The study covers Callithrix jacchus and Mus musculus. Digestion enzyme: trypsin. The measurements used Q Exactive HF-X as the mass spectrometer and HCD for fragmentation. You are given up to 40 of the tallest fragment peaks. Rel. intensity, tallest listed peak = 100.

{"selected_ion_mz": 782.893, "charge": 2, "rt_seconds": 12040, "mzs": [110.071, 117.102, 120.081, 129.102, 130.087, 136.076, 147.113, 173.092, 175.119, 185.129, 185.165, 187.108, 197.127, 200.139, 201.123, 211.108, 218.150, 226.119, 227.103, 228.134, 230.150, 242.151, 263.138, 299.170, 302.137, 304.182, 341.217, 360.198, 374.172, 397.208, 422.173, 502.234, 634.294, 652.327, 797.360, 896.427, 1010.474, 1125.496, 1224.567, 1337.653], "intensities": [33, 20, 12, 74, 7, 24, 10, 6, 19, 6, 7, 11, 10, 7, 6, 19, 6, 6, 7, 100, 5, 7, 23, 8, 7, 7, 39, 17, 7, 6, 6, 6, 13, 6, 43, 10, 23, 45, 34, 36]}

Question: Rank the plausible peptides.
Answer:
1. VQLVDNVYC(cm)IGQR - 99%

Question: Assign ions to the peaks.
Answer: y(1) at 175.12, y(3) at 360.20, y(5) at 634.29, y(6) at 797.36, y(7) at 896.43, y(8) at 1010.47, y(9) at 1125.50, y(10) at 1224.57, y(11) at 1337.65, b(2) at 228.13, b(3) at 341.22, b(2)-NH3 at 211.11, b(6)-NH3 at 652.33, a(2) at 200.14, QL internal at 242.15, VY internal at 263.14, IGQ internal at 299.17, imm Y at 136.08

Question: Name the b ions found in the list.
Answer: b2 and b3.

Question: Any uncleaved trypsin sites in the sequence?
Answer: No missed sites.